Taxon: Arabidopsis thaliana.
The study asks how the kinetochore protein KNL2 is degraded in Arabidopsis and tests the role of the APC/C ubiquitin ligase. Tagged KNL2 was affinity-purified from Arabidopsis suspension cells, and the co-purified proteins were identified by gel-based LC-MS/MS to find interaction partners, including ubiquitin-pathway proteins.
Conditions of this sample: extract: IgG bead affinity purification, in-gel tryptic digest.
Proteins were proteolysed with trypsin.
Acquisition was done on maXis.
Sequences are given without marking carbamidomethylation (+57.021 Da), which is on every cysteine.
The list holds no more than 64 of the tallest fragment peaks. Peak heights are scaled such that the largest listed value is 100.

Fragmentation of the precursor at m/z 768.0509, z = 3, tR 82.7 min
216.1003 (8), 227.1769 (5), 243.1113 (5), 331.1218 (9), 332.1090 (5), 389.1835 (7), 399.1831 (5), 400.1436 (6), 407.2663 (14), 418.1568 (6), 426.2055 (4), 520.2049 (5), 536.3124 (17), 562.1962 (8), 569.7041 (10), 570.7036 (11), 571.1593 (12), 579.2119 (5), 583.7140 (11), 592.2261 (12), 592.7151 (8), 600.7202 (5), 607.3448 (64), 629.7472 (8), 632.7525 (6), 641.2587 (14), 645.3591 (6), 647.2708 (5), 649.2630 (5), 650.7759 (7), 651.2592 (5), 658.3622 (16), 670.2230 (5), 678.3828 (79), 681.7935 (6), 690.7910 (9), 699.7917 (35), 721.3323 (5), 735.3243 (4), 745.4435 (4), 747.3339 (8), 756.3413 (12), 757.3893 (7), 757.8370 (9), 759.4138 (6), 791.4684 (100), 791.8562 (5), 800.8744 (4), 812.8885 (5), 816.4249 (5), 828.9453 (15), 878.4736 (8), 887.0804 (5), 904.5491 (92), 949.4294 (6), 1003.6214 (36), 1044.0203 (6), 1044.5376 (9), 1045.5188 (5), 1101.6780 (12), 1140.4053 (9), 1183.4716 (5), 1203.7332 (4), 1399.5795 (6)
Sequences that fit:
  SQDSEVGDGTTTVVLLAAEFLK plus a sodium ion in place of a proton (+21.982 Da), site not determined - 90%
Identified fragments: b2 = 216.10, int LL = 227.18, b3 = 331.12, int DSE = 332.11, b4-18 = 400.14, y3 = 407.27, b4 = 418.16, y4 = 536.31, y5 = 607.34, y6 = 678.38, y7 = 791.47, y16(2+) = 828.95, y17(2+) = 878.47, y8 = 904.55, y9 = 1003.62, y20(2+) = 1044.02, y11 = 1203.73